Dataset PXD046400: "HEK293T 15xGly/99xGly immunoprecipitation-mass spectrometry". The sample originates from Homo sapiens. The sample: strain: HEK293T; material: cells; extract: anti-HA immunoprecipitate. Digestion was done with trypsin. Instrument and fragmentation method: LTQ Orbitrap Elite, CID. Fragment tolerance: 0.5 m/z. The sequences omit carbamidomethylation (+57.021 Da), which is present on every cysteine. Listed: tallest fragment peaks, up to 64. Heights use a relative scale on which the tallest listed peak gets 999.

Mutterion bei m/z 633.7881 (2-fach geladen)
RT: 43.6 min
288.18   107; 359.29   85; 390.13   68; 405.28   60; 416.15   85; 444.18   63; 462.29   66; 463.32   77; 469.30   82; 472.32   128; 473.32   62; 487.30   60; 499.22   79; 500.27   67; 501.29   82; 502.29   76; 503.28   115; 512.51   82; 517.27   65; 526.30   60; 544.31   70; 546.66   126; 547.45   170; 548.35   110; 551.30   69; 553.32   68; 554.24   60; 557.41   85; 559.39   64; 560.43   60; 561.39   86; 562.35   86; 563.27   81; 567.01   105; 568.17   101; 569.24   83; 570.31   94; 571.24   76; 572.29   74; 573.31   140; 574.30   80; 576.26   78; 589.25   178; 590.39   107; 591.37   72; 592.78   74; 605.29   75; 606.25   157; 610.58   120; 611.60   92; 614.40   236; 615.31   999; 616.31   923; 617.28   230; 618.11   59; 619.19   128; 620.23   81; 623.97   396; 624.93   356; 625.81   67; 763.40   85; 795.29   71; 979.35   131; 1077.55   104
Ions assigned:
* 288.18 = y2
* 359.29 = y3
* 472.32 = y4
* 1077.55 = y9
* 795.29 = b6
* 979.35 = b8
Sequence: (+42.01)-M(+15.99)DDDLM(+15.99)LALR
Probability: 0.90
Modified residues: acetylation on the N-terminus, oxidation on M1 and oxidation on M6 | Formula: C51H87N13O20S2 | Theoretical neutral mass: 1265.5632 Da | Error: -1.2 ppm | Intensity explained: 8% | Backbone bonds with an ion: 4 of 9 | From protein: DNA-dependent metalloprotease SPRTN (SPRTN, Q9H040) | Species: Homo sapiens | Order taken from the database: D2-M6, L9-R10